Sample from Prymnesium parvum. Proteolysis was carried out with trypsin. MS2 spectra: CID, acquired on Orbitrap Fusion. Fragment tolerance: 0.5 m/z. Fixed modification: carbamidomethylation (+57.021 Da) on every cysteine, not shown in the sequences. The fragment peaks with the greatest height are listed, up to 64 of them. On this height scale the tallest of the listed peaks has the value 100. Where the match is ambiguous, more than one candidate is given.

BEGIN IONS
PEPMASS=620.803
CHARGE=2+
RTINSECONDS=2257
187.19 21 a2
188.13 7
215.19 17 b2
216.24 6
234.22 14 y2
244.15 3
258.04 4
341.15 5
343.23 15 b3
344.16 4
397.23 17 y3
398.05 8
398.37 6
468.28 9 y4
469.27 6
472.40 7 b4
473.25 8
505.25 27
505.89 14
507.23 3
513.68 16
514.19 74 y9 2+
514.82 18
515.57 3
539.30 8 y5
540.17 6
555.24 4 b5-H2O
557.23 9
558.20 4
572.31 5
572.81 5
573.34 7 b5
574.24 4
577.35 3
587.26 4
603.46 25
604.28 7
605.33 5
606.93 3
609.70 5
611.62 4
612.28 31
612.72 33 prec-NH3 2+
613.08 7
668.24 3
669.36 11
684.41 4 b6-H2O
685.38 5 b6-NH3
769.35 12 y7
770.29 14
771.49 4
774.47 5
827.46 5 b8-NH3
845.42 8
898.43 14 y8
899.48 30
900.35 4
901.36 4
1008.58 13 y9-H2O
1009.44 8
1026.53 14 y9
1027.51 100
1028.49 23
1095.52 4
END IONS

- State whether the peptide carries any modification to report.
  No.

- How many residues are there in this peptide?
  It has 11 residues.

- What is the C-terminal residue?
  K (lysine).

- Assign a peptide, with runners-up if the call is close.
  TIQETEAAYSK [secure]